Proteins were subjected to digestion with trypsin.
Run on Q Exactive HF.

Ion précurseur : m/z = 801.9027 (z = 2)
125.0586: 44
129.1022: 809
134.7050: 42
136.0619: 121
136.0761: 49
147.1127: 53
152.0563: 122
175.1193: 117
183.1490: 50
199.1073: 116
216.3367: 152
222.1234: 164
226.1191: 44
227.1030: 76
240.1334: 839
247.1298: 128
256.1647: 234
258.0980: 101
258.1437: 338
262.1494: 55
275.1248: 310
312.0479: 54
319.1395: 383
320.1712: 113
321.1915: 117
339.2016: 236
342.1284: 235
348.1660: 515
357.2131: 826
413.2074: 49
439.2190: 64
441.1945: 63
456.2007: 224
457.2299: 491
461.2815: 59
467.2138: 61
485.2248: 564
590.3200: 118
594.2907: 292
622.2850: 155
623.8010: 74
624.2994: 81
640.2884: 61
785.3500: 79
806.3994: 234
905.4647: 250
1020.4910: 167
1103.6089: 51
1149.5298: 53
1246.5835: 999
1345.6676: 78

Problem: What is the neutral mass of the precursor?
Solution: First m/z − 1.00728, then × 2: 1601.791 Da.

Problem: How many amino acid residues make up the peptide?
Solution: Residues: 14.

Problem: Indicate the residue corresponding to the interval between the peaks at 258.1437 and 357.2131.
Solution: Gap 99.0694: valine (V), residue mass 99.0684.

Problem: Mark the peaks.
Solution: 175.1193 [y1 +R] | 262.1494 [y2 +S] | 461.2815 [y4 +AK] | 590.3200 [y5 +E] | 806.3994 [y7 +SE] | 905.4647 [y8 +V] | 1020.4910 [y9 +D] | 1149.5298 [y10 +E] | 1246.5835 [y11 +P] | 623.8010 [y11(2+)] | 1345.6676 [y12 +V] | 258.1437 [b2 +EK] | 357.2131 [b3 +V] | 240.1334 [b2-H2O] | 339.2016 [b3-H2O] | 199.1073 [int. PE-CO] | 227.1030 [int. PE] | 342.1284 [int. PED] | 441.1945 [int. VPED] | 624.2994 [y11(2+) iso1]

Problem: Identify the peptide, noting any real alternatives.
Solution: EKVPEDVSEEAKSR
Confidence: 99%
Other candidates: -

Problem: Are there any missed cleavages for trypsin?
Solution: No cut occurred after K2 and K12, so the count is 2.

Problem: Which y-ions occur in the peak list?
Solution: y1, y2, y4, y5, y7, y8, y9, y10, y11 and y12.

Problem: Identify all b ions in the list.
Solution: b2 and b3.